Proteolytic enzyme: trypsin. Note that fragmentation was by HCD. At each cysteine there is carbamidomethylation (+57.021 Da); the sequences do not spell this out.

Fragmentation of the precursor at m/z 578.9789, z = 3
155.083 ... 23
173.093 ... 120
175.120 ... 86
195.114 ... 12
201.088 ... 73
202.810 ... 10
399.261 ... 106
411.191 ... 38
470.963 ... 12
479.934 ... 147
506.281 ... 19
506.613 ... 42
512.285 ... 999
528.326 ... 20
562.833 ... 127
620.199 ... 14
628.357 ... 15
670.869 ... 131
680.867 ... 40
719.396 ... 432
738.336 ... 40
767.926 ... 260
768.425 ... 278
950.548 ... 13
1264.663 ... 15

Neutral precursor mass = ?
Neutral mass = 3 × (m/z − 1.00728) = 1733.915 Da.

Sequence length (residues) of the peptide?
Peptide length = 15 residues.

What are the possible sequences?
1. AEPPSEPTEIRPQKR [99%]

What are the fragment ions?
512.285 (y13^3); 719.396 (y12^2); 768.425 (y13^2 M+1); 767.926 (y13^2); 479.934 (y12^3); 670.869 (y11^2); 562.833 (y9^2); 173.093 (a2); 399.261 (y6^2); 175.120 (y1); 201.088 (b2); 411.191 (int(EPPS)); 528.326 (y4); 195.114 (int(PP))